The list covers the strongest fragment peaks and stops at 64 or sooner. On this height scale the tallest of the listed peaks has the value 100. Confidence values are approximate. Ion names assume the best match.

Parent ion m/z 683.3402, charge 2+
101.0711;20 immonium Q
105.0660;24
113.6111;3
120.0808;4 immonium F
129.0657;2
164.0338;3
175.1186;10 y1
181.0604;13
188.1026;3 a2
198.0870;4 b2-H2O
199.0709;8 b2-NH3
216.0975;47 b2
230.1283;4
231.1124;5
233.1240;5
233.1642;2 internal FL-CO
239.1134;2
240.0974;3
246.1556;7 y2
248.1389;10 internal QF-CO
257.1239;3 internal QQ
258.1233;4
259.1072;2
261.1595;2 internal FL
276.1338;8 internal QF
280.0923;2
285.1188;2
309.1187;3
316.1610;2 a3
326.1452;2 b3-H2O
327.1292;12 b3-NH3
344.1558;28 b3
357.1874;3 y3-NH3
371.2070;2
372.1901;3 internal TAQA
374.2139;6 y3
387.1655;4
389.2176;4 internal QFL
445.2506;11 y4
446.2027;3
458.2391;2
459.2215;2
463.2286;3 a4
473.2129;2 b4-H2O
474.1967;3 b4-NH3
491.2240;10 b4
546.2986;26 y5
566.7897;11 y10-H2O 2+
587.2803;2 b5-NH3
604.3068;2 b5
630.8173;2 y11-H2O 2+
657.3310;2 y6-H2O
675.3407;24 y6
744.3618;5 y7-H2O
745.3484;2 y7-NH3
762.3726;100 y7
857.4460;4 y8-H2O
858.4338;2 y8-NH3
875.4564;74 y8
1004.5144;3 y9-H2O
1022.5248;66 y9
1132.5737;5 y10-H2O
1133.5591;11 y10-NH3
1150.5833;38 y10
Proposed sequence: SQQFLSETAQAR
Estimated probability: 0.99
Mods: none
Molecular formula: C57H92N18O21
Mass error: -1.9 ppm
Intensity explained: 87%
Cleavages seen: 10 of 11
Observed mass: 1364.666 Da
Peptide ends: one end was not made by the enzyme

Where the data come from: Sample source (organism): Dolichospermum flos-aquae 04-10. Recorded for this sample: material: purified gas vesicles; treatment: cross-linker BS3. The digestion used trypsin. Spectra were acquired by HCD fragmentation; the instrument was Q Exactive HF.